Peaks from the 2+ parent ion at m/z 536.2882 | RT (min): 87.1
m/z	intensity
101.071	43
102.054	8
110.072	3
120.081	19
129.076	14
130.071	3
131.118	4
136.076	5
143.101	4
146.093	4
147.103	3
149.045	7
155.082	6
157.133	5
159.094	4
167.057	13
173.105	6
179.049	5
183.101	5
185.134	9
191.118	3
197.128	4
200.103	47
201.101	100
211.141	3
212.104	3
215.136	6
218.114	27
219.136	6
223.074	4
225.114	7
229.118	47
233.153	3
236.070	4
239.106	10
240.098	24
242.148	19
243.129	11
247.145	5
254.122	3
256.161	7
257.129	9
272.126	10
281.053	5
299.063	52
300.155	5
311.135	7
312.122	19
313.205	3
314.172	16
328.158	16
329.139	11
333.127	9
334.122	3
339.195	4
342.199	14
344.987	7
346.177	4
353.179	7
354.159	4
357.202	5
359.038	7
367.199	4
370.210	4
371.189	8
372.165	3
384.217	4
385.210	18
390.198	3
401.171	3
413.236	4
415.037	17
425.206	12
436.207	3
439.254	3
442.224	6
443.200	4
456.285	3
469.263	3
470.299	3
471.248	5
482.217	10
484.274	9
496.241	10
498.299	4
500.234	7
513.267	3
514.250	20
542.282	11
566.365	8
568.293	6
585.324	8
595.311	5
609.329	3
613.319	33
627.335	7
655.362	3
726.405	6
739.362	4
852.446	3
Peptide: VELEAALQQA, probability 99%
Chemical formula: C46H78N12O17 | Monoisotopic mass: 1070.5608 Da | Protein match: Keratin, type II cytoskeletal 4 (KRT4, P19013) | Species: Homo sapiens | Precursor neutral mass: 1070.562 Da | Termini: one end was not made by the enzyme | Residues the ladder does not order: V1-E2, Q9-A10
Ions assigned:
m/z 218.11: y(2)+
m/z 346.18: y(3)+
m/z 229.12: b(2)+
m/z 342.20: b(3)+
m/z 471.25: b(4)+
m/z 542.28: b(5)+
m/z 613.32: b(6)+
m/z 726.41: b(7)+
m/z 200.10: y(2)-H2O+
m/z 513.27: y(5)-NH3+
m/z 595.31: b(6)-H2O+
m/z 585.32: a(6)+
m/z 101.07: immonium Q
m/z 102.05: immonium E

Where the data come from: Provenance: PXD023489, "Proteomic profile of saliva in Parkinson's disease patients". The sample analysed here came from Homo sapiens. Experimental condition: material: saliva. Digestion: trypsin. Recorded on Q Exactive.